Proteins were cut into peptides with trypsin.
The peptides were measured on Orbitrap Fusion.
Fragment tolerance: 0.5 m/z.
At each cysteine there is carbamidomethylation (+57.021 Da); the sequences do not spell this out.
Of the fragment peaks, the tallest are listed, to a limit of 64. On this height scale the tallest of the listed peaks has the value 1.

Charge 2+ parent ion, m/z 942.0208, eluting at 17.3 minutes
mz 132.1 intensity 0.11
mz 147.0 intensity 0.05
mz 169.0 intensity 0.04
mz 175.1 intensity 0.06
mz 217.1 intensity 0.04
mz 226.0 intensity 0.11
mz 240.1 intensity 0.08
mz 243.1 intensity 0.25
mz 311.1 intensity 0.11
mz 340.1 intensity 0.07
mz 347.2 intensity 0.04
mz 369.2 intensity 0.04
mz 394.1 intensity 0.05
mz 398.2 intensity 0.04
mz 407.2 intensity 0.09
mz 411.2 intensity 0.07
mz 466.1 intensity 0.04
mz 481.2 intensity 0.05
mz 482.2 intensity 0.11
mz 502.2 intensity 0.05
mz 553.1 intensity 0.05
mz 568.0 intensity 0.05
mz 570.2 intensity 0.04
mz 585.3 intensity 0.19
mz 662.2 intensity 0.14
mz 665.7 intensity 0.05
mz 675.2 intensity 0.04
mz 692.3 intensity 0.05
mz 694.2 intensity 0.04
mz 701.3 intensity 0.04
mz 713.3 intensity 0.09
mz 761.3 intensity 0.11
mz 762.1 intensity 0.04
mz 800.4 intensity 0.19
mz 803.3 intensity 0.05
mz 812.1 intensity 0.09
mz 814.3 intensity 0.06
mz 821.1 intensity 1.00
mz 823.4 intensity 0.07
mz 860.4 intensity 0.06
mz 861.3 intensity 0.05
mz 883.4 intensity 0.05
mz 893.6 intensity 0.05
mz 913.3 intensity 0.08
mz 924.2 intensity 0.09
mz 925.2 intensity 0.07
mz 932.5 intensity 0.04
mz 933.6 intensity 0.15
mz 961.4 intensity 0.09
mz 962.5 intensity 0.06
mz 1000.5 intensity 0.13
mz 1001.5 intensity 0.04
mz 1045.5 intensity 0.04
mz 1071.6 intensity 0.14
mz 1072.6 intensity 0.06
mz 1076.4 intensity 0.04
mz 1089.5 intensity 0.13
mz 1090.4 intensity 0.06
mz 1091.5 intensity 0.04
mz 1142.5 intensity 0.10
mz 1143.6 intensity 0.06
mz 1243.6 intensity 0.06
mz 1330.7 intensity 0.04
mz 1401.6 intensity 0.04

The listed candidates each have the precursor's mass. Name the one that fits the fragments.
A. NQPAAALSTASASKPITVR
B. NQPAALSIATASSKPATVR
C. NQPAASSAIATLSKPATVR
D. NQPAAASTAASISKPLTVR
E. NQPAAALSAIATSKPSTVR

The peptide is NQPAAASTAASISKPLTVR (D). Matched b and y fragment ions: 15 for A, 8 for B, 8 for C, 21 for D and 11 for E.

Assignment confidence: very strong, 99%
Identified fragments: y(1) at 175.1; b(2)-NH3 at 226.0; b(2) at 243.1; b(3) at 340.1; b(4)-NH3 at 394.1; b(4) at 411.2; b(5) at 482.2; b(6) at 553.1; y(5) at 585.3; y(13) 2+ at 665.7; y(14) 2+ at 701.3; y(6) or a(8) at 713.3; y(7) at 800.4; y(17)-H2O 2+ at 812.1; y(17) 2+ at 821.1; b(10) at 883.4; y(9) at 1000.5; y(9) 13C at 1001.5; y(10) at 1071.6; y(10) 13C at 1072.6; y(11) at 1142.5; y(11) 13C at 1143.6; y(12) at 1243.6; y(13) at 1330.7